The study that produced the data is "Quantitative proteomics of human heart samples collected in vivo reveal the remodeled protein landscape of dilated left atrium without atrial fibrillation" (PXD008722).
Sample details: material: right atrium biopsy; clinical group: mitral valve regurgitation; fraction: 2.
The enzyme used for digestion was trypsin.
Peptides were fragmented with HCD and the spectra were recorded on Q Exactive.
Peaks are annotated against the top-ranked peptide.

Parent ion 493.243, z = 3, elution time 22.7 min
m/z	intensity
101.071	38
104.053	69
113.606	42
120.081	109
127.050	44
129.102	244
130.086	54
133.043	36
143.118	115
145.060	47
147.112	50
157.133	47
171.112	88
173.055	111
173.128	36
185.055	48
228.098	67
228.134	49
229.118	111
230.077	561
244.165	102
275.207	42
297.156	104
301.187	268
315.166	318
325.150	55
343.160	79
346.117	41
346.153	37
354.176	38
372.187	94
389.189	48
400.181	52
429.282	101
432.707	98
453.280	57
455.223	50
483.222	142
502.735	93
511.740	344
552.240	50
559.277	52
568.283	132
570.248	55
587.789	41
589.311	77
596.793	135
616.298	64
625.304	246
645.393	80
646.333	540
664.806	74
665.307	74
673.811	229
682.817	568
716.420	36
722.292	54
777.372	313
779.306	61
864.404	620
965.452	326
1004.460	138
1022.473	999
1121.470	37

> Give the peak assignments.
y1 = 147.112, y2 = 244.165, y3 = 301.187, y4 = 429.282, y5 = 589.311, y6 = 646.333, y7 = 777.372, y7^2 = 389.189, y8 = 864.404, y8^2 = 432.707, y9 = 965.452, y10 = 1022.473, y10^2 = 511.740, y11^2 = 568.283, y12^2 = 596.793, y13^2 = 625.304, y14^2 = 682.817, b2 = 229.118, b4 = 343.160, y1-H2O = 129.102, y1-NH3 = 130.086, y10-H2O = 1004.460, y10-H2O^2 = 502.735, y11-H2O^2 = 559.277, y12-H2O^2 = 587.789, y13-H2O^2 = 616.298, y14-H2O^2 = 673.811, b4-H2O = 325.150, a4 = 315.166, int(GL-CO) = 143.118, int(N(deam)G-CO) = 145.060, int(GL) = 171.112, int(N(deam)G) = 173.055, int(GGL) = 228.134, int(N(deam)GG) = 230.077, int(GC(cam)K) = 346.153, imm. M = 104.053, imm. C(cam) = 133.043

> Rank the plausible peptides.
LN(deam)GGLGTSMGC(cam)KGPK (99%)

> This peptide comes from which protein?
UTP--glucose-1-phosphate uridylyltransferase (UGP2, Q16851), residues 113 to 127.

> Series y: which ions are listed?
y1, y2, y3, y4, y5, y6, y7, y8, y9, y10, y11, y12, y13 and y14.